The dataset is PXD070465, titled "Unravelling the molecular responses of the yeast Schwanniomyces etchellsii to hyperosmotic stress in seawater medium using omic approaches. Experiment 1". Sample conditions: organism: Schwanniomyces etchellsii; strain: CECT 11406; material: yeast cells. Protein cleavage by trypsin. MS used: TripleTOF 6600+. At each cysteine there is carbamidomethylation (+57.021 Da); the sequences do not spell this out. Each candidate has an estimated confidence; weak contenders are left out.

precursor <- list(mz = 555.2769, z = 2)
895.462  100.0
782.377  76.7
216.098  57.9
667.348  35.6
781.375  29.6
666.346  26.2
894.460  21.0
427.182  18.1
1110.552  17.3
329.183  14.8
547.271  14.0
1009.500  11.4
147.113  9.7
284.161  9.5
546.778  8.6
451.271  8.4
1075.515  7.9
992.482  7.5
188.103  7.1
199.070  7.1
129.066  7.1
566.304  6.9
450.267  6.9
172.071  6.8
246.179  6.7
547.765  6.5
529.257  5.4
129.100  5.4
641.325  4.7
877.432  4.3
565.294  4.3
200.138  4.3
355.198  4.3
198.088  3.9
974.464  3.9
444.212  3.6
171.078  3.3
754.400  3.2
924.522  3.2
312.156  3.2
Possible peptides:
1. TNLDTDGFVK [99%]
Matched intensity: 38%; Bond coverage: 7 of 9; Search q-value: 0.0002; Measured neutral mass: 1108.539 Da
Explained peaks:
147.113	y1 +K
246.179	y2 +V
450.267	y4 +GF
565.294	y5 +D
666.346	y6 +T
781.375	y7 +D
894.460	y8 +L
216.098	b2 +TN
329.183	b3 +L
444.212	b4 +D
877.432	y8-NH3
198.088	b2-H2O
199.070	b2-NH3
312.156	b3-NH3
427.182	b4-NH3
188.103	a2